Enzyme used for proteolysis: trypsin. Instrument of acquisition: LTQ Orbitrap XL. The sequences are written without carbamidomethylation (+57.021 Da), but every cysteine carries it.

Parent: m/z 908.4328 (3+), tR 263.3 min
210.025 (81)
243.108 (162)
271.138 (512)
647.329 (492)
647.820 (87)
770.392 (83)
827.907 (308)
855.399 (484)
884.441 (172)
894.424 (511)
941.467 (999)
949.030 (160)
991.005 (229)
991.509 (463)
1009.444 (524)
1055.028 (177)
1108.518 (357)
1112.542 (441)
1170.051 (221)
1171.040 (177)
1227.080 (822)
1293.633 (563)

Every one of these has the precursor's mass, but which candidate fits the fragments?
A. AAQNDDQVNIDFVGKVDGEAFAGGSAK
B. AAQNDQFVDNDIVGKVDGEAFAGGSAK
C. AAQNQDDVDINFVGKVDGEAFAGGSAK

Answer: A
Matched b and y ions per candidate: 15 for A, 9 for B and 11 for C.

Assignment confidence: 99%
Peak identities: 243.108 -> int(QN), 271.138 -> b3, 647.329 -> y14++, 770.392 -> y16++, 827.907 -> y17++, 884.441 -> y18++, 894.424 -> y10, 941.467 -> y19++, 991.005 -> y20++, 991.509 -> y20++ iso1, 1009.444 -> y11, 1055.028 -> y21++, 1108.518 -> y12, 1112.542 -> y22++, 1170.051 -> y23++, 1227.080 -> y24++, 1293.633 -> y14